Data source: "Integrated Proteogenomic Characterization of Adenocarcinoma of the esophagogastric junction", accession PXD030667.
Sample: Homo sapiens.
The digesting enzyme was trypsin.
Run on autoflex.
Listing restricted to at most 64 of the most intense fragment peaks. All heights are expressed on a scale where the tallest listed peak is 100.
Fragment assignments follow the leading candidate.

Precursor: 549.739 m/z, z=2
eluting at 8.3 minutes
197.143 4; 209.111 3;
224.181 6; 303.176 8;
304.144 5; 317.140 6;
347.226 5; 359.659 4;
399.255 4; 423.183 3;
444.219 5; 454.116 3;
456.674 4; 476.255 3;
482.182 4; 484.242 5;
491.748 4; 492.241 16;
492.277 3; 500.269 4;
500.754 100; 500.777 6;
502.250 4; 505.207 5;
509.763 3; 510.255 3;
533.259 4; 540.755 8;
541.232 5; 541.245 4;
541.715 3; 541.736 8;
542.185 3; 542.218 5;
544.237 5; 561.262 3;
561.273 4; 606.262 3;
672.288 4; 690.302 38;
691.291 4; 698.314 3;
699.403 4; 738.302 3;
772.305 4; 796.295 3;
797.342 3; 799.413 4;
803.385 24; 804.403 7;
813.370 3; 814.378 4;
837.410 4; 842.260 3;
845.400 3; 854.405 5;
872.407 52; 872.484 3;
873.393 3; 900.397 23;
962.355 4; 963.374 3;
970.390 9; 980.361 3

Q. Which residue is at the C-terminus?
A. Arginine [R].

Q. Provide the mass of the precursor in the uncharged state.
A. A neutral mass of 1097.463 Da follows from (m/z − 1.00728) × 2.

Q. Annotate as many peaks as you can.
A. y2 = 303.176, p-98^2 = 500.754, p-17^2 = 541.232, y4-17 = 544.237, y4 = 561.262, y5-18 = 672.288, y5 = 690.302, y6 = 803.385, y7-98 = 872.407, y7 = 970.390

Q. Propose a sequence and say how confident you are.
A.
#1 KS[Phospho]LEEEQR - 0.99